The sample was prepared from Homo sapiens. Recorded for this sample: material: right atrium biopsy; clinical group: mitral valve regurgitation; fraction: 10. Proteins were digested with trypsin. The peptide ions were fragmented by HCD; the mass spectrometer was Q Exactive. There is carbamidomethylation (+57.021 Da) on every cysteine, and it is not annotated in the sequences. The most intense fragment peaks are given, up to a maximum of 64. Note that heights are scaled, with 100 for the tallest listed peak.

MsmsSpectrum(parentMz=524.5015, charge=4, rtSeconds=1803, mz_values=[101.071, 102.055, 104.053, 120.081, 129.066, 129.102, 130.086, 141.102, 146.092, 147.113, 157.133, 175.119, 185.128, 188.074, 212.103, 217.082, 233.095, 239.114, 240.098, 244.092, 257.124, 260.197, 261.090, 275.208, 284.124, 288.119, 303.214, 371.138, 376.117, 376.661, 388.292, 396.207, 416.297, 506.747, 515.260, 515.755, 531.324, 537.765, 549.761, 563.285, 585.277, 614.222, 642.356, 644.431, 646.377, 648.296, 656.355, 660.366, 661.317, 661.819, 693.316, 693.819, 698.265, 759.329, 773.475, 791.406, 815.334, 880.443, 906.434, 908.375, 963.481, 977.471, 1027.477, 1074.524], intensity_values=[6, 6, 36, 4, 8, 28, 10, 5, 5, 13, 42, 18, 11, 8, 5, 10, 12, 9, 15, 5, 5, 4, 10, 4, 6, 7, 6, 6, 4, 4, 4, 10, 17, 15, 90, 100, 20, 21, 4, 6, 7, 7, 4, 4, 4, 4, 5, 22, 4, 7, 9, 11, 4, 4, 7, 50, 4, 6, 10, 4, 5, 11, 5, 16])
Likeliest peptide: MEEFKDQLPADECNKLK
Match probability: 0.99
Alternative assignments: n/a
Mods: only the fixed ones | Formula: C89H143N23O31S2 | Calculated mass: 2093.9762 Da | Error: +0.3 ppm | Cleavages seen: 9 of 16 | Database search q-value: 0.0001 | Source protein: Stress-70 protein, mitochondrial (HSPA9, P38646) | Position in protein: 596-612 | Taxon: Homo sapiens | Neutral mass: 2093.977 Da | Residues whose order the peaks leave open: M1-E2, E3-Q7, E12-N14
Fragment annotation: 101.071 is imm. Q, 102.055 is imm. E, 104.053 is imm. M, 120.081 is imm. F, 129.102 is y1-H2O, 130.086 is y1-NH3, 147.113 is y1, 233.095 is a2, 260.197 is y2, 261.090 is b2, 284.124 is int. PAD, 388.292 is y3, 396.207 is y6++, 537.765 is y9++, 791.406 is y6, 906.434 is y7, 908.375 is b7, 977.471 is y8, 1074.524 is y9